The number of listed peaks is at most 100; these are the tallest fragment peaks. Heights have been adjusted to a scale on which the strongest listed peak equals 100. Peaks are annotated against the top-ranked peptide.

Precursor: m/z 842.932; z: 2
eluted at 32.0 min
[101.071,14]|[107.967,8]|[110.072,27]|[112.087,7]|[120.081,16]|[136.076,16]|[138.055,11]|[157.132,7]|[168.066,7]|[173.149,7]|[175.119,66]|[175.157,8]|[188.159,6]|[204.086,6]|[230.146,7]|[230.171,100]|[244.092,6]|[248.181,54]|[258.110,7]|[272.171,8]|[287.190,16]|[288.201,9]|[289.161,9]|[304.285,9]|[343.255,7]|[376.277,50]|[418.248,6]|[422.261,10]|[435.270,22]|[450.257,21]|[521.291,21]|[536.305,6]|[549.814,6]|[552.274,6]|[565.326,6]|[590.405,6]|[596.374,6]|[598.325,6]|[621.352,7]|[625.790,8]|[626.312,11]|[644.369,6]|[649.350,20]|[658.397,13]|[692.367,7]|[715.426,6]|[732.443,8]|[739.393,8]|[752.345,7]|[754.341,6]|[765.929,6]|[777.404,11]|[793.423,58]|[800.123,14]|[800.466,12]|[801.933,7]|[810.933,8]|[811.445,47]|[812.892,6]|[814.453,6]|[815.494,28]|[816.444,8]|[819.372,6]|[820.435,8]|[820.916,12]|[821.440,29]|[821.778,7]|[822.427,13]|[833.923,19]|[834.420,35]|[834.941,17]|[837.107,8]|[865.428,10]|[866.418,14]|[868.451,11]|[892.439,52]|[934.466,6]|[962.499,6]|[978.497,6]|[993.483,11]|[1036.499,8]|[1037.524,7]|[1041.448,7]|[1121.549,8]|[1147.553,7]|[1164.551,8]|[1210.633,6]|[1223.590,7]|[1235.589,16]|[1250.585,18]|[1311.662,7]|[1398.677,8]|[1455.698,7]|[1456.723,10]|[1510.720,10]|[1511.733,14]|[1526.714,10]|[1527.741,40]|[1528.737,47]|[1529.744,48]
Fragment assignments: 101.071 = imm Q | 112.087 = imm R-NH3 | 120.081 = imm F | 136.076 = imm Y | 175.119 = y1 | 230.171 = intact tag | 287.190 = b1 | 288.201 = y2 | 418.248 = y3-NH3 | 422.261 = a2 | 435.270 = y3 | 450.257 = b2 | 521.291 = b3 | 621.352 = a4 | 649.350 = b4 | 692.367 = y5 | 777.404 = b5 | 793.423 = y6 | 833.923 = p-H2O++ | 834.420 = p-NH3++ | 892.439 = b6 | 993.483 = b7 | 1036.499 = y8 | 1121.549 = b8 | 1147.553 = y9-NH3 | 1164.551 = y9 | 1235.589 = y10 | 1250.585 = b9 | 1398.677 = y11 | 1510.720 = b11 | 1511.733 = b11 M+1
Peptide candidates: {"[TMT6plex]-GYAQQDTQEFLR": "99%"}
Modified residues: a TMT 6/10/11-plex tag on the N-terminus | Molecular formula: C71[13C]4H114N19[15N]O24 | Explained intensity: 43% | Cleavages seen: 11 of 11 | Precursor neutral mass: 1683.849 Da

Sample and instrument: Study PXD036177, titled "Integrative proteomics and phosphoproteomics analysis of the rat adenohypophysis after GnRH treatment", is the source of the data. Sample species: Rattus norvegicus. Recorded for this sample: material: adenohypophysis; multiplexed conditions: negative control and GnRH (gonadorelin) treated. The digest was prepared with trypsin. The instrument was Q Exactive HF, and the fragmentation method was HCD.